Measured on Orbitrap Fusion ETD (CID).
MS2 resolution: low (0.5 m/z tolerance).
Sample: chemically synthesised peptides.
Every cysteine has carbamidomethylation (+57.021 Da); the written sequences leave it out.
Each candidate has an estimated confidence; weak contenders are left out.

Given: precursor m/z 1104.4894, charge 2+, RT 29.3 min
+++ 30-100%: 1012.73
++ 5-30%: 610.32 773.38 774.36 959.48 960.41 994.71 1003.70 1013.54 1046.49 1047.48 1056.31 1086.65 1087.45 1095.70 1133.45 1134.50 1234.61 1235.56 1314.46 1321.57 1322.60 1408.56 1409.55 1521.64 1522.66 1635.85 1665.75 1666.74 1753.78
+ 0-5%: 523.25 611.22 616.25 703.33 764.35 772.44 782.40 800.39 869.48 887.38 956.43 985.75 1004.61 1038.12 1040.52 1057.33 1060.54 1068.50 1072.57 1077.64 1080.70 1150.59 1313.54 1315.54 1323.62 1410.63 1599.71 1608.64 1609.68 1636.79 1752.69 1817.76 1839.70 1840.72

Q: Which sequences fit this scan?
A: PSPSSSGSLSSTSSWYSSSSSR (confident, 99%)

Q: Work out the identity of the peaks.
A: 1012.73 = y20^2, 1408.56 = y13, 1409.55 = y13+i, 773.38 = y7, 1321.57 = y12, 1133.45 = y10, 1003.70 = y20-H2O^2, 610.32 = y6, 1234.61 = y11, 959.48 = y8, 1046.49 = y9, 1322.60 = y12+i, 1095.70 = prec-H2O^2, 1047.48 = y9+i, 1665.75 = y16, 1134.50 = y10+i, 1521.64 = y14, 1235.56 = y11+i, 1522.66 = y14+i, 960.41 = y8+i, 1666.74 = y16+i, 774.36 = y7+i, 1608.64 = y15, 523.25 = y5, 1609.68 = y15+i, 782.40 = b9-H2O, 800.39 = b9, 869.48 = b10-H2O, 611.22 = y6+i, 772.44 = a9, 887.38 = b10, 956.43 = b11-H2O

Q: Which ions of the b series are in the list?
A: b9 and b10.